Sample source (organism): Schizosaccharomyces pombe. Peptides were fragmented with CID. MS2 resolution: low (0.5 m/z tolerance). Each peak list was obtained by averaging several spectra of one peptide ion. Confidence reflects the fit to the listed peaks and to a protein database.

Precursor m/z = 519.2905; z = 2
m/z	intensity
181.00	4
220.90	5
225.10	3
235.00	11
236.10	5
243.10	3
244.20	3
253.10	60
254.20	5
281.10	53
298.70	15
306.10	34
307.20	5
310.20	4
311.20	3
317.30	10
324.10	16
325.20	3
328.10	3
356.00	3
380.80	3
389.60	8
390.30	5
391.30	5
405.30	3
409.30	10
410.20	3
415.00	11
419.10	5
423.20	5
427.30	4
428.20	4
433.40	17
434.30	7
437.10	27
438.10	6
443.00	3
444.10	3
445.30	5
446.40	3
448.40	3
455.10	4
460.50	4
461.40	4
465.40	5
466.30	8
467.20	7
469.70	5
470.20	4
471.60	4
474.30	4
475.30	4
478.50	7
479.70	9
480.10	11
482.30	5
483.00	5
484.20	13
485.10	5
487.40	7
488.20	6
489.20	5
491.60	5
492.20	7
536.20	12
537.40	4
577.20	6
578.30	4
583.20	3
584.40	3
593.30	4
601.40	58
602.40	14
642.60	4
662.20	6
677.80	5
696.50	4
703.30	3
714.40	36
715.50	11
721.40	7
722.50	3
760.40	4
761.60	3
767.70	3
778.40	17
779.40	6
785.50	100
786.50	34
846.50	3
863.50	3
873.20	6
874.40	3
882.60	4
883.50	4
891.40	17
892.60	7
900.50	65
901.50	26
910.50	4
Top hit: HDAIVGQGIK [very high]
Mods: none; Formula: C45H76N14O14; Calculated monoisotopic mass: 1036.5665 Da; Intensity explained: 60%; Bond coverage: 9 of 9; Residues the ladder does not order: none
Ions assigned: 317.30 [y3] | 445.30 [y4] | 601.40 [y6] | 714.40 [y7] | 785.50 [y8] | 900.50 [y9] | 253.10 [b2] | 324.10 [b3] | 437.10 [b4] | 536.20 [b5] | 593.30 [b6] | 721.40 [b7] | 778.40 [b8] | 891.40 [b9] | 427.30 [y4-H2O] | 235.00 [b2-H2O] | 306.10 [b3-H2O] | 419.10 [b4-H2O] | 703.30 [b7-H2O] | 760.40 [b8-H2O] | 225.10 [a2] | 409.30 [a4] | 438.10 [b4 13C] | 602.40 [y6 13C] | 715.50 [y7 13C] | 722.50 [b7 13C] | 779.40 [b8 13C] | 786.50 [y8 13C] | 892.60 [b9 13C] | 901.50 [y9 13C]